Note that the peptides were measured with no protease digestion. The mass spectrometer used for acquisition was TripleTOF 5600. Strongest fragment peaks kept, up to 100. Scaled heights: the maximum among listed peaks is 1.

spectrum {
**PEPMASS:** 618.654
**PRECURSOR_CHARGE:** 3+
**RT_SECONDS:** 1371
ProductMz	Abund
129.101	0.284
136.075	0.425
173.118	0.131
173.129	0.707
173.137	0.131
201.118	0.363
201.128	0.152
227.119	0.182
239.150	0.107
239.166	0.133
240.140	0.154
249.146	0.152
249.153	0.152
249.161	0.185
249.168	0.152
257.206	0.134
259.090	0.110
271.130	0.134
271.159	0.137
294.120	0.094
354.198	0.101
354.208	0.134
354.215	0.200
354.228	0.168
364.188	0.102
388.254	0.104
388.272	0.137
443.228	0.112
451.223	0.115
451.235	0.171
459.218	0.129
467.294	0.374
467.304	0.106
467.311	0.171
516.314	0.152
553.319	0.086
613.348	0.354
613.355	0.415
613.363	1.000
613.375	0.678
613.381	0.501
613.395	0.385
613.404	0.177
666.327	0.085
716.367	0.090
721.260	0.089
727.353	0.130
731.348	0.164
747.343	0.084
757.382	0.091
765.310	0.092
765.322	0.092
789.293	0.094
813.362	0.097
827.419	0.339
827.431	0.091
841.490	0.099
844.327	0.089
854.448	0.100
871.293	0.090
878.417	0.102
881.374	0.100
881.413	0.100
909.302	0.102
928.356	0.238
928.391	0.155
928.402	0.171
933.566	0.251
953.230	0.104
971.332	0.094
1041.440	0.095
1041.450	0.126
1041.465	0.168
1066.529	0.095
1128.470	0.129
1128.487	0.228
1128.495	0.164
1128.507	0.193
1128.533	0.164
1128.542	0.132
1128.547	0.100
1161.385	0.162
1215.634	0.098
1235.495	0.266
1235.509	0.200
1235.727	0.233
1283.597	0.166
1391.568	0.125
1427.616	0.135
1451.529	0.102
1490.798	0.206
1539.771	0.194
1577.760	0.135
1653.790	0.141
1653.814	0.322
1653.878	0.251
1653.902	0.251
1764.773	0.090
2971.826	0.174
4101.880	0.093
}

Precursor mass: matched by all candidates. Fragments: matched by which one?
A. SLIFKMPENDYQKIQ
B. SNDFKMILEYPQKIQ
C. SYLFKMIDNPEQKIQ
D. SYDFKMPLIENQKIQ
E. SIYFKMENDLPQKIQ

(E)
The number of matched b and y ions is 5 for A, 4 for B, 4 for C, 3 for D and 9 for E.

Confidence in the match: very high, 99%
Peak identities:
* 136.075 = imm(Y)
* 173.129 = a2
* 354.215 = internal PQK
* 364.188 = b3
* 388.254 = y3
* 467.294 = internal LPQK
* 516.314 = y4
* 613.363 = y5
* 827.419 = y13^2
* 841.490 = y7
* 854.448 = b14^2
* 881.413 = b7-H2O
* 1128.507 = b9
* 1577.760 = b13-NH3
* 1653.814 = y13